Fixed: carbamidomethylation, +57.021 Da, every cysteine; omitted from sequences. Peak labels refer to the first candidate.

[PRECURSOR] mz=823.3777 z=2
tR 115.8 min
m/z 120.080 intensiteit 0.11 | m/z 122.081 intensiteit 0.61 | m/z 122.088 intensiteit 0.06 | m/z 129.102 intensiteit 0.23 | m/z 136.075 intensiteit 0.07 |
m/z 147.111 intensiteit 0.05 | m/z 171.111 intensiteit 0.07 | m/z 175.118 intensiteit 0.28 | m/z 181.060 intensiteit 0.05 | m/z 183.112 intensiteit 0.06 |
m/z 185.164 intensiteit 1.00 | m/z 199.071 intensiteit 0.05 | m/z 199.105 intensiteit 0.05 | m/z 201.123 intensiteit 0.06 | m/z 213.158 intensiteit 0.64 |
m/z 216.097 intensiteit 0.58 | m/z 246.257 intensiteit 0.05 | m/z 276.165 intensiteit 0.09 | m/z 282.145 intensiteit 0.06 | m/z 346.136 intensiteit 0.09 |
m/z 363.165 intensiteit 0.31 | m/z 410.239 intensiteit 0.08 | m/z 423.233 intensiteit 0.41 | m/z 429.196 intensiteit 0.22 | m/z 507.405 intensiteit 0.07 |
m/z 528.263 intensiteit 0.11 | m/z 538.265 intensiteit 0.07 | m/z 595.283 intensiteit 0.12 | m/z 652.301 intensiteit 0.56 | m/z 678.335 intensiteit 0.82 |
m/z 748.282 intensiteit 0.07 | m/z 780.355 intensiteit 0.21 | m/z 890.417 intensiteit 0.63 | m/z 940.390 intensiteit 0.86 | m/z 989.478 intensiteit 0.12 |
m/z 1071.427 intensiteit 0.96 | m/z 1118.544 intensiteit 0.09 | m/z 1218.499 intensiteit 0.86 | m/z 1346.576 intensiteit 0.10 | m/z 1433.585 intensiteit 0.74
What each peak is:
imm F 120.08
y_1 175.12
IS-H2O internal 183.11
a_2 185.16
IS internal 201.12
b_2 213.16
SQ internal 216.10
y_2 276.17
SQF internal 363.17
b_4-H2O 410.24
y_3 423.23
y_5 595.28
y_6 652.30
y_7 780.36
y_8 940.39
y_9 1071.43
y_10 1218.50
y_12 1433.59
Peptide: VISQFMCQGGDFTR 95%
Chemical formula: C70H108N20O22S2 | Precursor mass error: +1.2 ppm | Cleavages seen: 10 of 13 | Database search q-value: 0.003 | Precursor neutral mass: 1644.741 Da

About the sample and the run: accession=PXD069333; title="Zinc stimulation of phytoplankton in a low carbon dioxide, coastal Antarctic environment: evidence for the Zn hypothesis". Shipboard incubation experiments with natural coastal Antarctic phytoplankton communities tested whether zinc, iron and vitamin B12 limit growth. Seawater was amended with iron, zinc, B12, combinations, or the iron chelator desferrioxamine B, and the biomass was analysed by metaproteomics to detect zinc and iron stress proteins. The sample: organism: marine phytoplankton community (marine metagenome); material: seawater particulate biomass on GFF filter; setting: coastal Antarctic surface ocean, shipboard incubation; treatment: iron. Digestion was done with trypsin. These spectra were measured on Orbitrap Fusion.